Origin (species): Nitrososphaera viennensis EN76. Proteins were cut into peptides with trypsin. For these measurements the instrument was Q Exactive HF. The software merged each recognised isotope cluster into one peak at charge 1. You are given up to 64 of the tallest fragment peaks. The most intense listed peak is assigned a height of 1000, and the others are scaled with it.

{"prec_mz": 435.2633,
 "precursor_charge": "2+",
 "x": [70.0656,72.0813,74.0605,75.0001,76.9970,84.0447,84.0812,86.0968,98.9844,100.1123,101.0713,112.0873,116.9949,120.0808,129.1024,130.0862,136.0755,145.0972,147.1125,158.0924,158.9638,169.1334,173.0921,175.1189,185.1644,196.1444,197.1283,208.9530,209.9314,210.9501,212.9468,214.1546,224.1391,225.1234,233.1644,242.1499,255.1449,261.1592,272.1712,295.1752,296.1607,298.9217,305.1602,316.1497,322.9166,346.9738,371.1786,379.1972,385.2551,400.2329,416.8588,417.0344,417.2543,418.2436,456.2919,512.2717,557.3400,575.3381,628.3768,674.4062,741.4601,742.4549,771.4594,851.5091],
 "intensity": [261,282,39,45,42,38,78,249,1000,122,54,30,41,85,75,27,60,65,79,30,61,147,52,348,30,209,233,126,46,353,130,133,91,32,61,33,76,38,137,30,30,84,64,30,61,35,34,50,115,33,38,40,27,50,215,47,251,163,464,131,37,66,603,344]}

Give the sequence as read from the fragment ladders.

Precursor at m/z 435.2633 and 2+, hence neutral mass 868.512 Da.

y ladder (C-terminus first), start = water + proton (19.018):
y1 175.1189: +156.1011 = R
y2 272.1712: +97.0523 = P
y3 385.2551: +113.0839 = L/I
y4 456.2919: +71.0368 = A
y5 557.3400: +101.0481 = T
y6 628.3768: +71.0368 = A
y7 741.4601: +113.0833 = L/I
How far from the last y ion to MH+? 128.06 = Q

It matches QLATALPR, which is 868.513 Da by calculation. These steps cannot tell L from I.

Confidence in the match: almost certain, 99%
Annotated peaks: {"628.3768": "y(6)", "175.1189": "y(1)", "70.0656": "imm. P", "557.3400": "y(5)", "86.0968": "imm. L/I", "456.2919": "y(4)", "272.1712": "y(2)", "214.1546": "a(2)", "385.2551": "y(3)", "224.1391": "b(2)-H2O", "255.1449": "y(2)-NH3", "101.0713": "a(1)", "74.0605": "imm. T", "84.0447": "imm. Q-NH3", "741.4601": "y(7)", "242.1499": "b(2)", "225.1234": "b(2)-NH3", "158.0924": "y(1)-NH3", "296.1607": "b(3)-NH3", "295.1752": "b(3)-H2O", "112.0873": "imm. R-NH3"}